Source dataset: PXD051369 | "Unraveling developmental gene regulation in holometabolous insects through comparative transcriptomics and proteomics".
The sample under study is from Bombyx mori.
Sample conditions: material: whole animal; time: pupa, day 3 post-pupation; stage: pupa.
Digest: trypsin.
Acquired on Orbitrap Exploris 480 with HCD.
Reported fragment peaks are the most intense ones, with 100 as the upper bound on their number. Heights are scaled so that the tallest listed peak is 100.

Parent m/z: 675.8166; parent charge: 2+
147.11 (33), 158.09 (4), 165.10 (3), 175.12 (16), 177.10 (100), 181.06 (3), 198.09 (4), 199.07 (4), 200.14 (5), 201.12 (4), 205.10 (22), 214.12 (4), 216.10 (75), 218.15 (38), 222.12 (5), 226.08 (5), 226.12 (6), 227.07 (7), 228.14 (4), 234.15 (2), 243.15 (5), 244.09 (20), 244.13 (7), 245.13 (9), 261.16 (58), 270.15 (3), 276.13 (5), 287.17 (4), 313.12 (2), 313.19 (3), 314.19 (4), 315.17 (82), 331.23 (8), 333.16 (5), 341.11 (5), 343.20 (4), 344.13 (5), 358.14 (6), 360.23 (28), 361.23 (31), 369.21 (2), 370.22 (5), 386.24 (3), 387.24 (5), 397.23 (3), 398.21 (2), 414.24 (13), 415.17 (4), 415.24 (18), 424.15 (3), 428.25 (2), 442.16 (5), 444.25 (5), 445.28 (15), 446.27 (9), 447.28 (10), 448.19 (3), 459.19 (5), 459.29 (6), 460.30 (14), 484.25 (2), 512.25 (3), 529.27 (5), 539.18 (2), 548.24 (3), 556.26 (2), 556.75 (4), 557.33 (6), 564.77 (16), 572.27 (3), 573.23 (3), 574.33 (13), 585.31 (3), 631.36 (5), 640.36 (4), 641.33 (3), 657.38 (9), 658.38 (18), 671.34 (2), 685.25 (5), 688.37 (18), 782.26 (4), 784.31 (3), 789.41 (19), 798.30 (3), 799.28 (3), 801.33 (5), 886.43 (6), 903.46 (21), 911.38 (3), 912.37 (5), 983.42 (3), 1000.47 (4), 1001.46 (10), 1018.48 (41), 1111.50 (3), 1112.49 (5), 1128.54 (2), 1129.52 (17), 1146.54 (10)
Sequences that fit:
- GFQDNTNENIAK (0.99)
Modifications: none
Monoisotopic mass: 1349.6212 Da
Cleavages seen: 10 of 11
Source protein: Fibrillin-like protein (AD10, Q8WPH3)
Position in protein: 31-42
Species: Bombyx mori
Neutral mass: 1349.619 Da
Matched peaks: [(147.11, "y1"), (218.15, "y2"), (331.23, "y3"), (445.28, "y4"), (574.33, "y5"), (688.37, "y6"), (789.41, "y7"), (903.46, "y8"), (1018.48, "y9"), (1146.54, "y10"), (205.10, "b2"), (333.16, "b3"), (448.19, "b4"), (200.14, "y2-H2O"), (201.12, "y2-NH3"), (428.25, "y4-NH3"), (886.43, "y8-NH3"), (1000.47, "y9-H2O"), (1001.46, "y9-NH3"), (1128.54, "y10-H2O"), (1129.52, "y10-NH3"), (564.77, "y10-H2O 2+"), (177.10, "a2"), (358.14, "int(QDN)"), (459.19, "int(QDNT)")]